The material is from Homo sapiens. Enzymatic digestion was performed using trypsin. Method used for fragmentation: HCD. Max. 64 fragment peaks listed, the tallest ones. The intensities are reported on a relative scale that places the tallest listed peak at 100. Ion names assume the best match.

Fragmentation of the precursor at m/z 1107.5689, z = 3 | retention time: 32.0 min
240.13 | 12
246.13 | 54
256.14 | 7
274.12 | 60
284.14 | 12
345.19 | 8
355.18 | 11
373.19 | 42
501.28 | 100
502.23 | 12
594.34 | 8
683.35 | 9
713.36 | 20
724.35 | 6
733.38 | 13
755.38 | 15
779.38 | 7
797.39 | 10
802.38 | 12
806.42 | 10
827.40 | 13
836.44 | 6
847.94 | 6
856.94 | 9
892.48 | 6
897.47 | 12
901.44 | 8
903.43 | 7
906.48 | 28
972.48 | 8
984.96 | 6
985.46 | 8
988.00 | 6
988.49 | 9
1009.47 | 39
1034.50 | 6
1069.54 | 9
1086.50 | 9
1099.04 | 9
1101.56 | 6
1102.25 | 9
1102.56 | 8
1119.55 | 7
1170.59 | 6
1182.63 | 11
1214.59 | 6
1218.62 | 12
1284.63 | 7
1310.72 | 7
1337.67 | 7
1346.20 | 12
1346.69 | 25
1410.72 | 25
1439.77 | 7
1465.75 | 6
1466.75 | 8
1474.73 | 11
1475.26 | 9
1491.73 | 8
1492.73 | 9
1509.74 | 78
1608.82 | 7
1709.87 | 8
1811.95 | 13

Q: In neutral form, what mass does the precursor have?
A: First m/z − 1.00728, then × 3: 3319.685 Da.

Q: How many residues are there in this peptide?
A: Its length is 30 residues.

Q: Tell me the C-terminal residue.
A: K, lysine.

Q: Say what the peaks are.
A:
mz,ion
501.28,y4
713.36,y6 +PD
827.40,y7 +N
1069.54,y10 +GGK
1170.59,y11 +T
1284.63,y12 +N
1509.74,y14 +PQ
755.38,y14^2
1608.82,y15 +V
1709.87,y16 +T
988.00,y18^2 +HQ
1346.20,y25^2
274.12,b2 +C[Carbamidomethyl]L
373.19,b3 +V
502.23,b4 +E
802.38,b7 +KGD
901.44,b8 +V
972.48,b9 +A
1119.55,b10 +F
1218.62,b11 +V
806.42,b14^2 +KHQ
856.94,b15^2 +T
1811.95,b16 +V
906.48,b16^2
1410.72,b26^2
1491.73,y14-18
1492.73,y14-17
1337.67,y25-17^2
355.18,b3-18
1465.75,b13-18
1466.75,b13-17
733.38,b13-18^2
847.94,b15-18^2
897.47,b16-18^2
246.13,a2
345.19,a3
256.14,int PW-28
284.14,int PW
988.49,y18^2+i
1346.69,y25^2+i

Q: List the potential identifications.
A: C[Carbamidomethyl]LVEKGDVAFVKHQTVPQNTGGKNPDPWAK [almost certain]

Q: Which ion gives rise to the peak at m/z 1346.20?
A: Assignment for m/z 1346.20: y25^2, i.e. the last 25 residues (GDVAFVKHQTVPQNTGGKNPDPWAK), charge 2+.